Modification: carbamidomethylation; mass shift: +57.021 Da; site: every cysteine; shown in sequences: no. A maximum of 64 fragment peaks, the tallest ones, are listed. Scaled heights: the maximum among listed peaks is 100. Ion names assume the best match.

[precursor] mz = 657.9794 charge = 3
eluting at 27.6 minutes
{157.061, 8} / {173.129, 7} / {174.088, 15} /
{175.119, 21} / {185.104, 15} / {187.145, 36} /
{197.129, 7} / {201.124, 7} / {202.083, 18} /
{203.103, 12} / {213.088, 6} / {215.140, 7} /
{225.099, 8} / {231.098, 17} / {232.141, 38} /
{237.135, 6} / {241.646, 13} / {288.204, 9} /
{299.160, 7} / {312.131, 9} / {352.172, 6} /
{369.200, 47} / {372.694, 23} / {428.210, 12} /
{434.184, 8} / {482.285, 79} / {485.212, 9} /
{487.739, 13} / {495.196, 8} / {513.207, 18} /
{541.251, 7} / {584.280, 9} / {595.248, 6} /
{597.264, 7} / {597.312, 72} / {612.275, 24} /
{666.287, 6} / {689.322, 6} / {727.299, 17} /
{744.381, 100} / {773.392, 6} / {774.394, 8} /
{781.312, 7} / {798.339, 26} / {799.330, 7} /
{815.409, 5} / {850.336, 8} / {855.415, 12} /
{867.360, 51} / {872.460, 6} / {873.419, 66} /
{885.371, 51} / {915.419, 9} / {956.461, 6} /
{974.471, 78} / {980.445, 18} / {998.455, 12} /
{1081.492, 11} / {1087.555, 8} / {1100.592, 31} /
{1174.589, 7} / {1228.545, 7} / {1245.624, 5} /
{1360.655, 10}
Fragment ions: 744.381 is y6, 482.285 is y4, 974.471 is y8, 597.312 is y5, 873.419 is y7, 867.360 is b9-H2O, 885.371 is b9, 369.200 is y3, 232.141 is y2, 187.145 is internal LT-CO, 798.339 is b8, 612.275 is b6, 372.694 is y6(2+), 175.119 is y1, 202.083 is b2, 513.207 is b5, 980.445 is b10-H2O, 231.098 is internal TE, 727.299 is b7, 174.088 is a2, 185.104 is y3(2+), 241.646 is y4(2+), 487.739 is y8(2+), 998.455 is b10, 855.415 is y7-H2O, 203.103 is internal TE-CO, 428.210 is y7-H2O(2+), 1081.492 is b11-H2O, 1360.655 is y12, 312.131 is internal SSH, 485.212 is a5, 584.280 is a6, 434.184 is b9-H2O(2+), 225.099 is internal SH, 495.196 is b5-H2O, 1087.555 is y9, 299.160 is y5(2+), 215.140 is internal LT, 541.251 is b11-H2O(2+), 781.312 is b8-NH3, 197.129 is internal LT-H2O, 1174.589 is y10, 1228.545 is b12, 173.129 is internal SL-CO, 201.124 is internal SL, 237.135 is internal HV, 213.088 is internal TE-H2O, 956.461 is y8-H2O, 352.172 is y3-NH3, 595.248 is b6-NH3, 1245.624 is y11
Proposed peptides:
  NSSSHVDASLTEFDLHGR (very strong)
Modifications: none
Error: +4.1 ppm
Backbone bonds with an ion: 14 of 17
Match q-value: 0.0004
Protein: Uncharacterized protein (NITINOP_1648, A0A0S4KS99)
Location: 99-116
Organism: Candidatus Nitrospira
Measured neutral mass: 1970.916 Da

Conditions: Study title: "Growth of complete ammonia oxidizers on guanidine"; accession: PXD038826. The sample under study is from Candidatus Nitrospira inopinata. Enzyme: trypsin. Instrument: Q Exactive HF; fragmentation: HCD.